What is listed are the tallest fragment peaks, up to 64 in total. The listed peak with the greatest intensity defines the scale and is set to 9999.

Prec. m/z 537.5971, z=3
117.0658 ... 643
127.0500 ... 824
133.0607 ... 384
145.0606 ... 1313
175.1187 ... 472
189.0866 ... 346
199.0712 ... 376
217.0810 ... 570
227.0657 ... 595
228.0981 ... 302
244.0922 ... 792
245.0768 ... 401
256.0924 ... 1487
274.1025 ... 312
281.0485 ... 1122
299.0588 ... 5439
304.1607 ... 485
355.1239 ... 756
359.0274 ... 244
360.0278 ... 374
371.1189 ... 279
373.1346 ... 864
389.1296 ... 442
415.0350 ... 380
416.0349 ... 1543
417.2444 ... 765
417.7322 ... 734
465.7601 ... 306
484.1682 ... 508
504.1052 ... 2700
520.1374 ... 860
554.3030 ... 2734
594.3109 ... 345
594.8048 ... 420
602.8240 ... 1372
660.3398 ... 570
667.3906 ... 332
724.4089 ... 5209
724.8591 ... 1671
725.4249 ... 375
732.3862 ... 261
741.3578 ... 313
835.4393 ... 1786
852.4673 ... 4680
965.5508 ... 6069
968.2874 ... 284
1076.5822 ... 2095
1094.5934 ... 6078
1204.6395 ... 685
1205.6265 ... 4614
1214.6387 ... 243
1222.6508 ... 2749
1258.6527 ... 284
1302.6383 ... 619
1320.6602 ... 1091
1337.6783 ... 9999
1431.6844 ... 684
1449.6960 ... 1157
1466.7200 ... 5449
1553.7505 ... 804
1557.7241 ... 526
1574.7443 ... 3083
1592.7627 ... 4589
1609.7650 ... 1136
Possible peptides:
#1 GSEDQELQGLHLER 99%
Chemical formula: C66H107N21O26; Calculated mass: 1609.7696 Da; Precursor error: -0.1 ppm; Share of listed intensity explained: 72%
Ion assignments: 117.0658 a2; 127.0500 b2-H2O; 145.0606 b2; 175.1187 y1; 189.0866 internal SE-CO; 199.0712 internal SE-H2O; 217.0810 internal SE; 227.0657 internal ED-H2O; 244.0922 internal DQ; 245.0768 internal ED; 256.0924 b3-H2O; 274.1025 b3; 304.1607 y2; 355.1239 internal EDQ-H2O; 371.1189 b4-H2O; 373.1346 internal EDQ; 389.1296 b4; 417.2444 y3; 417.7322 y7-H2O++; 554.3030 y4; 602.8240 y10-H2O++; 660.3398 y11-H2O++; 667.3906 y5; 724.4089 y6; 724.8591 y12-H2O++; 835.4393 y7-NH3; 852.4673 y7; 965.5508 y8; 1076.5822 y9-H2O; 1094.5934 y9; 1204.6395 y10-H2O; 1205.6265 y10-NH3; 1222.6508 y10; 1320.6602 y11-NH3; 1337.6783 y11; 1449.6960 y12-NH3; 1466.7200 y12; 1553.7505 y13

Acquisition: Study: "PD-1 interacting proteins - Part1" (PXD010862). The material is from Mus musculus. Sample details: material: CD4+ effector T cells; extract: Strep-Tactin affinity purification of PD-1 complexes. The digesting enzyme was trypsin. The experiment used Orbitrap Fusion Lumos as its mass spectrometer. Where isotope peaks gave a fragment's charge, it was converted to its singly charged m/z.